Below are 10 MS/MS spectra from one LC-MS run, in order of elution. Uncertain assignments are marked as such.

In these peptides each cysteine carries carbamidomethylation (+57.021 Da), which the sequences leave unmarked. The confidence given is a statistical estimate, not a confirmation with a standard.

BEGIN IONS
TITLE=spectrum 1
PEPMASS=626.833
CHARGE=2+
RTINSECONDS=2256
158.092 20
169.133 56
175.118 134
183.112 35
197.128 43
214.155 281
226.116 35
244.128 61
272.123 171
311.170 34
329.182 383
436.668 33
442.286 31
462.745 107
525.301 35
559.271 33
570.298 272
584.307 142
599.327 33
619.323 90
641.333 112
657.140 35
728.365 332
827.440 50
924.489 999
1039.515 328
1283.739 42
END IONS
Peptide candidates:
  TVQLLYPSM[Oxidation]GK: uncertain, 45%
  anything else: uncertain, 55%
Fragment annotation: 183.112 b2-H2O+, 311.170 b3-H2O+, 329.182 b3+, 462.745 y8++, 924.489 y8+

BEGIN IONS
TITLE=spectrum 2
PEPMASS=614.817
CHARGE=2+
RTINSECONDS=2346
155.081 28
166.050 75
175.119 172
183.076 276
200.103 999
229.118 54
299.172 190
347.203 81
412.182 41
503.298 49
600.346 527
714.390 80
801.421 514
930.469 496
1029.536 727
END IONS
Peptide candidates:
  AQVESNPGVATR: secure, 99%
Fragment annotation: 155.081 int(PG), 175.119 y1+, 183.076 b2-NH3+, 200.103 b2+, 229.118 int(VE), 299.172 b3+, 347.203 y3+, 503.298 y5+, 600.346 y6+, 714.390 y7+, 801.421 y8+, 930.469 y9+, 1029.536 y10+

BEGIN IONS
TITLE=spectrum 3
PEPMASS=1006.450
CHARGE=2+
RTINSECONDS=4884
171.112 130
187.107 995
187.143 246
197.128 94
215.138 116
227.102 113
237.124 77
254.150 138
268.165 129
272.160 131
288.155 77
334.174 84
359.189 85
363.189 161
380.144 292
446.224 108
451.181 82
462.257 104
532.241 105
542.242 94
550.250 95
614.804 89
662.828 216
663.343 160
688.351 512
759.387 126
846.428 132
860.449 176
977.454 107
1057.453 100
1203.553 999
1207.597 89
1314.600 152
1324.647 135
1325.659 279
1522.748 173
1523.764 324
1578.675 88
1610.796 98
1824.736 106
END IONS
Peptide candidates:
  VATYDMQPEMSAPEVTDK: secure, 99%
Fragment annotation: 171.112 b2+, 254.150 b3-H2O+, 272.160 b3+, 363.189 y3+, 380.144 int(TYD), 451.181 int(ATYD), 462.257 y4+, 532.241 b5-H2O+, 542.242 int(PEVTD), 550.250 b5+, 688.351 y6+, 759.387 y7+, 977.454 y9+, 1203.553 y11+

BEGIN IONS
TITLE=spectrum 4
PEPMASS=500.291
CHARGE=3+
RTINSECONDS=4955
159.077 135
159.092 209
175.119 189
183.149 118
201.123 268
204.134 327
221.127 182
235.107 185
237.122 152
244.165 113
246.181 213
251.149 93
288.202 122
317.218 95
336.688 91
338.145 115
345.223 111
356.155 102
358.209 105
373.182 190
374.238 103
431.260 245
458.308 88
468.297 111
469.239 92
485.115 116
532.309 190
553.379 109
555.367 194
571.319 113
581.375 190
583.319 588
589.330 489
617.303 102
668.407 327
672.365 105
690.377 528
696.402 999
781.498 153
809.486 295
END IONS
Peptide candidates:
  DTRPLLLTGTGGIGK: secure, 99%
Fragment annotation: 159.077 int(TG), 204.134 y2+, 317.218 y3+, 336.688 y8-H2O++, 356.155 b3-NH3+, 373.182 b3+, 374.238 y4+, 431.260 y5+, 532.309 y6+, 571.319 y7-H2O+, 583.319 b5+, 589.330 y7+, 668.407 a6+, 672.365 y8-H2O+, 690.377 y8+, 696.402 b6+, 809.486 b7+

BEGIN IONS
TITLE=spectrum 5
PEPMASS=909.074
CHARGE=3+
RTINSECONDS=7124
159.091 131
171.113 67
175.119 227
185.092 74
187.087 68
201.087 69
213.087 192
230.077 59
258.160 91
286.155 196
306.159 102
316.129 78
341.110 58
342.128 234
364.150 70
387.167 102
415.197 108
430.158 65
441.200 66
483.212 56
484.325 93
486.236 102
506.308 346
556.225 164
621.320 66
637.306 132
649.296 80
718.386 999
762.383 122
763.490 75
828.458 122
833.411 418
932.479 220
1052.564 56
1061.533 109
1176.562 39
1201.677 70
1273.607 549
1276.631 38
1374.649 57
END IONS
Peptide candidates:
  VWEAYLAENDCTPDEVDPDAFIR: secure, 99%
Fragment annotation: 159.091 imm. W, 175.119 y1+, 185.092 int(PD-CO), 201.087 int(EA), 213.087 int(PD), 230.077 int(ND), 258.160 a2+, 286.155 b2+, 316.129 int(WE), 342.128 int(PDE), 364.150 int(EAY), 387.167 int(WEA), 415.197 b3+, 430.158 int(AEND), 441.200 int(PDEV), 486.236 b4+, 506.308 y4+, 556.225 int(PDEVD), 637.306 y11++, 649.296 b5+, 718.386 y6+, 762.383 b6+, 833.411 b7+, 932.479 y8+, 1061.533 y9+, 1176.562 y10+, 1273.607 y11+, 1374.649 y12+

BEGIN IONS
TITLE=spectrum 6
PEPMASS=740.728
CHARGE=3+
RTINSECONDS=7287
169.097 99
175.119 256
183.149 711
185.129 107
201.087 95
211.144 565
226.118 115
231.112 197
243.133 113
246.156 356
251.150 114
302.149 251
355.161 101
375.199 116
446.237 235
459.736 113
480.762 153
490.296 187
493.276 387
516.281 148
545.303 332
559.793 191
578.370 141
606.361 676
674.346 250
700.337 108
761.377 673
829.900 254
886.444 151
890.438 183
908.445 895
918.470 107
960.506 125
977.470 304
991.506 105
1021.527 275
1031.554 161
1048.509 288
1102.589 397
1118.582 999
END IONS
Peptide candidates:
  LELHLPQEAAPLFSEVAEAR: secure, 99%
Fragment annotation: 169.097 int(AP), 175.119 y1+, 183.149 int(LP-CO), 201.087 int(EA), 211.144 int(LP), 226.118 int(PQ), 243.133 b2+, 246.156 y2+, 251.150 int(LH), 355.161 int(PQE), 375.199 y3+, 446.237 y4+, 480.762 b8++, 493.276 b4+, 516.281 b9++, 545.303 y5+, 559.793 y10++, 606.361 b5+, 674.346 y6+, 761.377 y7+, 890.438 y8-H2O+, 908.445 y8+, 960.506 b8+, 1021.527 y9+, 1031.554 b9+, 1102.589 b10+, 1118.582 y10+

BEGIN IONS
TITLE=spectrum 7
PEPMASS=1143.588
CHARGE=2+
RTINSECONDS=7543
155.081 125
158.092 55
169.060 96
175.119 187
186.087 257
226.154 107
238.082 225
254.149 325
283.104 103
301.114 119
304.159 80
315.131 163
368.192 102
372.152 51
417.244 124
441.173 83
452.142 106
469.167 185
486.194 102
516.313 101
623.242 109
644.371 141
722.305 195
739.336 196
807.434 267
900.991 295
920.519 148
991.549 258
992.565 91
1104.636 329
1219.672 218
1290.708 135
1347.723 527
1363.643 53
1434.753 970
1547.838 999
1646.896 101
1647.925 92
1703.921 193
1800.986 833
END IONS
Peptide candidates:
  NAEGNPGVLSGADLALYQVIER: secure, 99%
Fragment annotation: 155.081 int(PG), 158.092 a2+, 169.060 b2-NH3+, 175.119 y1+, 186.087 b2+, 254.149 int(PGV), 283.104 int(EGN-H2O), 301.114 int(EGN), 304.159 y2+, 315.131 b3+, 368.192 int(NPGV), 372.152 b4+, 417.244 y3+, 469.167 b5-NH3+, 486.194 b5+, 516.313 y4+, 623.242 b7-NH3+, 644.371 y5+, 722.305 b8-NH3+, 739.336 b8+, 807.434 y6+, 900.991 y17++, 920.519 y7+, 991.549 y8+, 1104.636 y9+, 1219.672 y10+, 1290.708 y11+, 1347.723 y12+, 1434.753 y13+, 1547.838 y14+, 1646.896 y15+, 1703.921 y16+, 1800.986 y17+

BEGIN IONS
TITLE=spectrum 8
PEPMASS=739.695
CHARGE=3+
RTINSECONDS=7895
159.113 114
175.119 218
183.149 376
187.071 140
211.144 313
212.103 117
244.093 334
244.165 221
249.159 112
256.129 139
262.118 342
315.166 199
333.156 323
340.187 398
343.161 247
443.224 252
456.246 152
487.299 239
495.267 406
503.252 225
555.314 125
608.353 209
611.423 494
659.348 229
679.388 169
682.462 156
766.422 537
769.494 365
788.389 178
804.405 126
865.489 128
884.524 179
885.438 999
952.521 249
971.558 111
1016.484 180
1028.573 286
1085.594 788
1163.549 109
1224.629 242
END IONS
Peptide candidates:
  DAGVLVLPGTMFM[Oxidation]PEGDPAGAR: uncertain, 60%
  DAGVLVLPGTM[Oxidation]FMPEGDPAGAR: outside chance, 30%
The fragments leave the site open.
Fragment annotation (best match): 175.119 y1+, 187.071 b2+, 244.093 b3+, 315.166 a4+, 343.161 b4+, 456.246 b5+, 555.314 b6+
Probably mixed in: FNAVMAGLAASVGGSDSAPLLLR, charge 3, m/z 739.73; its peaks: 262.118 b2+, 333.156 b3+, 611.423 y5+, 682.462 y6+, 769.494 y7+, 804.405 b8+, 884.524 y8+, 1028.573 y10+, 1085.594 y11+

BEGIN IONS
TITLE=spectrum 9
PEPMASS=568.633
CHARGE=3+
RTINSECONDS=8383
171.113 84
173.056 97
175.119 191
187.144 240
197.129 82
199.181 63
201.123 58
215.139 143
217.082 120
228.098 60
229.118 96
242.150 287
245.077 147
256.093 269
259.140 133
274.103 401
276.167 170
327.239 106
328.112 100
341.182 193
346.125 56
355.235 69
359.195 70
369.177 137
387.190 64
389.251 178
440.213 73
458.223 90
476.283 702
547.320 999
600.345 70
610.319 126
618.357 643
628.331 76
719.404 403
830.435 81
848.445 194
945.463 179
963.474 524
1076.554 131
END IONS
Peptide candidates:
  GDTLAGLIDETAASLTR: secure, 99%
Fragment annotation: 171.113 int(GL), 173.056 b2+, 175.119 y1+, 187.144 int(TL-CO), 197.129 int(TL-H2O), 201.123 int(SL), 215.139 int(TL), 217.082 int(DT), 229.118 int(ID), 242.150 int(LAG), 245.077 int(DE), 256.093 b3-H2O+, 259.140 y2-NH3+, 274.103 b3+, 276.167 y2+, 328.112 int(DET-H2O), 346.125 int(DET), 355.235 int(LAGL), 359.195 a4+, 369.177 b4-H2O+, 387.190 b4+, 389.251 y3+, 440.213 b5-H2O+, 458.223 b5+, 476.283 y4+, 547.320 y5+, 600.345 y6-H2O+, 610.319 b7-H2O+, 618.357 y6+, 628.331 b7+, 719.404 y7+, 830.435 y8-H2O+, 848.445 y8+, 945.463 y9-H2O+, 963.474 y9+, 1076.554 y10+

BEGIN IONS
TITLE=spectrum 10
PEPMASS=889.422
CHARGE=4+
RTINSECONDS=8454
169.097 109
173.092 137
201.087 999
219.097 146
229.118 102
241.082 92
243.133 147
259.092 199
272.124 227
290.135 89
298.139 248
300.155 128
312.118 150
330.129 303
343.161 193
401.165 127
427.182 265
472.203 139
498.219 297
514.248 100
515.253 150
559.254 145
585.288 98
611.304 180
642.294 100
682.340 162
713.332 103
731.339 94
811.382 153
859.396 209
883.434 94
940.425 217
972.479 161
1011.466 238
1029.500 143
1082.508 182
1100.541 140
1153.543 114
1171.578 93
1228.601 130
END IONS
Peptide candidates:
  AALDGMTAQLGAAGVDLGELEEAPAEEALAEEAAAEA: probable, 90%
Fragment annotation: 169.097 int(AP), 173.092 int(TA), 201.087 y2-H2O+, 219.097 y2+, 229.118 int(LD), 241.082 int(EE-H2O), 243.133 int(EL), 259.092 int(EE), 272.124 y3-H2O+, 290.135 y3+, 298.139 int(EAP), 300.155 int(ALD), 312.118 int(EEA-H2O), 330.129 int(EEA), 343.161 y4-H2O+, 401.165 int(AEEA), 427.182 int(EEAP), 498.219 int(PAEEA), 559.254 b6+, 611.304 int(PAEEAL), 642.294 b7-H2O+, 713.332 b8-H2O+, 731.339 b8+, 859.396 b9+, 972.479 b10+, 1029.500 b11+, 1100.541 b12+, 1171.578 b13+, 1228.601 b14+

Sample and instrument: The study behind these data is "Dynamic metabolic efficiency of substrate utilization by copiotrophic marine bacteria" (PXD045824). Species in the dataset: Alteromonas macleodii and Ruegeria pomeroyi DSS-3. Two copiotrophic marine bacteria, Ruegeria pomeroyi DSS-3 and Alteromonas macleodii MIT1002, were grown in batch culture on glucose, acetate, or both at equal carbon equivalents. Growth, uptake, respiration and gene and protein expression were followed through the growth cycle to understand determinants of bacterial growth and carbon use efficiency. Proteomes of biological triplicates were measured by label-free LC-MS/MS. Sample details: strain: DSS-3; material: cells; medium: acetate. Proteolysis was carried out with trypsin. Mass spectrometer used: Orbitrap Fusion.